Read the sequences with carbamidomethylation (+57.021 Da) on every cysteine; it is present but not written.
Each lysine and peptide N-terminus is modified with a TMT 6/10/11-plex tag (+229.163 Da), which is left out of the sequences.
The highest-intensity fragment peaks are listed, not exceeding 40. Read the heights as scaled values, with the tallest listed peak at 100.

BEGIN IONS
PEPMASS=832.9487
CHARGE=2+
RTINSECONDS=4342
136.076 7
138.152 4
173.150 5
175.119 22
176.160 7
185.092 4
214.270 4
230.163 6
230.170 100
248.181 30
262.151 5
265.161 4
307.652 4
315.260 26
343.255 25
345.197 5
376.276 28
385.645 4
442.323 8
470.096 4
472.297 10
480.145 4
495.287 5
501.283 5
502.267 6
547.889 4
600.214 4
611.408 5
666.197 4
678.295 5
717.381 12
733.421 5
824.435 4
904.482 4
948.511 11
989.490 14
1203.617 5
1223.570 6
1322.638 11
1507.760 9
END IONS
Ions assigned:
175.119: y1
230.170: whole tag
262.151: y2
315.260: a1
343.255: b1
442.323: b2
717.381: b4
733.421: y7
824.435: p-17(2+)
948.511: y9
989.490: b7
1203.617: b9
1223.570: y11
1322.638: y12
First choice: IVCDNTGITTVSR - near certain, 99%
Modified residues: only the fixed ones | Elemental formula: C66[13C]4H122N19[15N]O24S | Theoretical neutral mass: 1663.8766 Da | Mass error: +3.7 ppm | Explained intensity: 59% | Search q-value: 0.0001 | From protein: Eosinophil peroxidase (Epx, P49290) | Position in protein: 675-687 | Precursor neutral mass: 1663.883 Da | Residues the ladder does not order: C3-D4, N5-T6, I8-T9, T10-V11

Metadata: The analysed material came from Mus musculus. Recorded for this sample: material: spinal cord, Triton X-100 insoluble fraction; extract: 0.5% Triton X-100 insoluble fraction. Digestion protease: trypsin. For these measurements the instrument was Orbitrap Fusion Lumos.